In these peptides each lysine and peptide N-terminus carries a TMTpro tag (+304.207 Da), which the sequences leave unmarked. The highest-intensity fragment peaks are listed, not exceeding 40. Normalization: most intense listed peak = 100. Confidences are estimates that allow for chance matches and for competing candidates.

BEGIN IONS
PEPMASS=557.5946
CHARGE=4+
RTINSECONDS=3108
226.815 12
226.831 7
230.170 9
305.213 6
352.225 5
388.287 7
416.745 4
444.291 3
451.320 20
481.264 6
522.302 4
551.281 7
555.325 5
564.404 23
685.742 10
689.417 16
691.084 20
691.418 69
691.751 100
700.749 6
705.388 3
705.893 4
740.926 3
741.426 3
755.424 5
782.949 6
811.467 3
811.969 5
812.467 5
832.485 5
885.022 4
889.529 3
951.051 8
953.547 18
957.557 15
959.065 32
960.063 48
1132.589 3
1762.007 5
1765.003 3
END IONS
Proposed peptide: RLEEEGNKVLK (prob. 99%)
Calculated monoisotopic mass: 2226.3518 Da; Precursor mass error: -1.1 ppm; Backbone bonds with an ion: 7 of 10; Precursor neutral mass: 2226.349 Da
Fragment ions: 305.213 [whole tag], 352.225 [b3++], 416.745 [b4++], 451.320 [y1], 481.264 [b5++], 522.302 [b8+++], 555.325 [b9+++], 564.404 [y2], 782.949 [b8++], 832.485 [b4], 1132.589 [b7]

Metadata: Proteins were digested with trypsin. The data come from Orbitrap Fusion Lumos.